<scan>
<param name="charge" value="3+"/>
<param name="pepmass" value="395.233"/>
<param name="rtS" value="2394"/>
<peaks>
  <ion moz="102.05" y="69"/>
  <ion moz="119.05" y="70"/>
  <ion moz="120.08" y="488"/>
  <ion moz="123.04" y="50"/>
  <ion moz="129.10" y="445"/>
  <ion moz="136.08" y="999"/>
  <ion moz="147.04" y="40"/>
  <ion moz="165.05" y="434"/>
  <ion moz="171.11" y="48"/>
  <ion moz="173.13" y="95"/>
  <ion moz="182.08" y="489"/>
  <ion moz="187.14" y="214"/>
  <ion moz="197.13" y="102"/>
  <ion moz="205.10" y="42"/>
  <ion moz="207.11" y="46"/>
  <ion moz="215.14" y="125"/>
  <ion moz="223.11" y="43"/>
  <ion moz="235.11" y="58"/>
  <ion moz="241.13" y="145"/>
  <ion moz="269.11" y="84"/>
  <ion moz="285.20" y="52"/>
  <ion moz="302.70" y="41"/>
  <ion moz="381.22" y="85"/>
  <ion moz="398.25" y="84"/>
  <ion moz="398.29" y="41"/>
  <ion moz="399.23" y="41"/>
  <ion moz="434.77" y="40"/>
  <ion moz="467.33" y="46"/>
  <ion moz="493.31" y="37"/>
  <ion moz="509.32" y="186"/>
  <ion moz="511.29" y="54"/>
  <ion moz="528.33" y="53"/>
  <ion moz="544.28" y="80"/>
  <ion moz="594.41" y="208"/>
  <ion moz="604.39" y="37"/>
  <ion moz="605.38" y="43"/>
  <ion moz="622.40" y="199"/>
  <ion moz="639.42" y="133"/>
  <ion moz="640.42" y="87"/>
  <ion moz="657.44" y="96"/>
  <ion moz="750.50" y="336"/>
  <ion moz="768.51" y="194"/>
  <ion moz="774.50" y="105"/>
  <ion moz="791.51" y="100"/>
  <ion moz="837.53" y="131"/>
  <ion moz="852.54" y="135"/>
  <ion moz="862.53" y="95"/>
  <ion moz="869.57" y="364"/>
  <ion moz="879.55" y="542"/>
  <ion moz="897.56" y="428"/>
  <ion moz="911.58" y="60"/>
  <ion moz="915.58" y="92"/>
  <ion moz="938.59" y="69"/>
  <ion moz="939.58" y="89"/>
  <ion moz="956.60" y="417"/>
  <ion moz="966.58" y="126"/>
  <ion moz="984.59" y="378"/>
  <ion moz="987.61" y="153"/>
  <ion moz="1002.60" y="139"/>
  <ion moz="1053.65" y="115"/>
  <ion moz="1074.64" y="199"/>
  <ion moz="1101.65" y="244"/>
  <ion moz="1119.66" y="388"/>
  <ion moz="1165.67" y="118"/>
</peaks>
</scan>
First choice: ELRKLKFSY
Estimated confidence: 0.99
Not ruled out: n/a
Modifications: none
Formula: C56H90N14O14
Bond coverage: 5 of 8
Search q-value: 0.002
Order not fixed by the main ion series: E1-R3, K4-L5
Fragment annotation: 136.08 = imm(Y); 182.08 = y1; 120.08 = imm(F); 897.56 = b7-H2O; 984.59 = b8-H2O; 750.50 = b6-H2O; 622.40 = b5-H2O; 768.51 = b6; 509.32 = b4-H2O; 1002.60 = b8; 215.14 = a2; 915.58 = b7; 640.42 = b5; 381.22 = b3-H2O; 269.11 = y2; 544.28 = y4; 102.05 = a1; 235.11 = int(FS); 285.20 = int(RK); 207.11 = int(FS-CO); 398.29 = int(LRK); 399.23 = b3

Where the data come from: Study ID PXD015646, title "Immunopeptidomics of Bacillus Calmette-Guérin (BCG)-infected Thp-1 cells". The sample: organism: Homo sapiens infected with Mycobacterium bovis BCG; strain: THP-1; material: macrophage-like cells (PMA-differentiated); treatment: infection with BCG-GFP; extract: HLA class I-bound peptides (W6/32 immunoprecipitation); fraction: pooled even HPLC fractions. Sample preparation did not include digestion with a protease. Spectra were acquired on Orbitrap Fusion Lumos.